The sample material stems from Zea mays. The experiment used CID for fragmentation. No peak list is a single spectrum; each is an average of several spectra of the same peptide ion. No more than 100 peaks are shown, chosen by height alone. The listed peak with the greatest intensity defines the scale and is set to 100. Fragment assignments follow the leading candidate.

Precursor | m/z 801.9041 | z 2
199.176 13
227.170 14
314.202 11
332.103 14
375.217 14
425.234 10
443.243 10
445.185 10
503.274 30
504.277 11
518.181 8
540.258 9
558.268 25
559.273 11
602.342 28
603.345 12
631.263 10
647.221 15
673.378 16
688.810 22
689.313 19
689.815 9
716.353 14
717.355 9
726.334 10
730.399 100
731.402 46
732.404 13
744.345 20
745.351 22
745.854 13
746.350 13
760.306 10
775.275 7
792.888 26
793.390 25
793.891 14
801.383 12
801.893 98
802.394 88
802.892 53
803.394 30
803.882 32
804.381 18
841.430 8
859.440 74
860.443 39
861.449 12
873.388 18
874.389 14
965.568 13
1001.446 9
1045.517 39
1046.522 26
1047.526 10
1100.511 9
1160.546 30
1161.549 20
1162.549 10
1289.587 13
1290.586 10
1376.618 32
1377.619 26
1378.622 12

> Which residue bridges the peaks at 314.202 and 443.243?
The residue mass of glutamate (E) is 129.043, which matches the gap of 129.041.

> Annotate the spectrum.
375.217 -> y3 +DLK, 503.274 -> y4 +Q, 602.342 -> y5 +V, 673.378 -> y6 +A, 730.399 -> y7 +G, 859.440 -> y8 +E, 1045.517 -> y9 +W, 1160.546 -> y10 +D, 1289.587 -> y11 +E, 1376.618 -> y12 +S, 688.810 -> y12²⁺, 745.351 -> y13²⁺ +L, 227.170 -> b2 +LL, 314.202 -> b3 +S, 443.243 -> b4 +E, 558.268 -> b5 +D, 744.345 -> b6 +W, 873.388 -> b7 +E, 1001.446 -> b9 +GA, 1100.511 -> b10 +V, 841.430 -> y8-H2O, 425.234 -> b4-H2O, 540.258 -> b5-H2O, 726.334 -> b6-H2O, 199.176 -> a2, 716.353 -> a6, 792.888 -> parent-H2O²⁺, 801.893 -> parent²⁺, 332.103 -> SED internal, 445.185 -> LSED internal, 518.181 -> SEDW internal, 504.277 -> y4 M+1, 559.273 -> b5 M+1, 603.345 -> y5 M+1, 689.313 -> y12²⁺ M+1, 689.815 -> y12²⁺ M+2, 717.355 -> a6 M+1, 731.402 -> y7 M+1, 732.404 -> y7 M+2, 745.854 -> y13²⁺ M+1, 746.350 -> y13²⁺ M+2, 793.390 -> parent-H2O²⁺ M+1, 793.891 -> parent-H2O²⁺ M+2, 802.394 -> parent²⁺ M+1, 802.892 -> parent²⁺ M+2, 803.394 -> parent²⁺ M+3, 860.443 -> y8 M+1, 861.449 -> y8 M+2, 874.389 -> b7 M+1, 1046.522 -> y9 M+1, 1047.526 -> y9 M+2, 1161.549 -> y10 M+1, 1162.549 -> y10 M+2, 1290.586 -> y11 M+1, 1377.619 -> y12 M+1, 1378.622 -> y12 M+2

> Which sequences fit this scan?
LLSEDWEGAVQDLK
How sure: 99%

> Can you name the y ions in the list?
y3, y4, y5, y6, y7, y8, y9, y10, y11, y12 and y13.

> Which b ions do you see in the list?
b2, b3, b4, b5, b6, b7, b9 and b10.

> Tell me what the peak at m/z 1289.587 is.
The peak at m/z 1289.587 belongs to y11, i.e. the last 11 residues (EDWEGAVQDLK), charge 1+.

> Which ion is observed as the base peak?
m/z: 730.399 | Ion: y7 | Description: the last 7 residues (GAVQDLK), charge 1+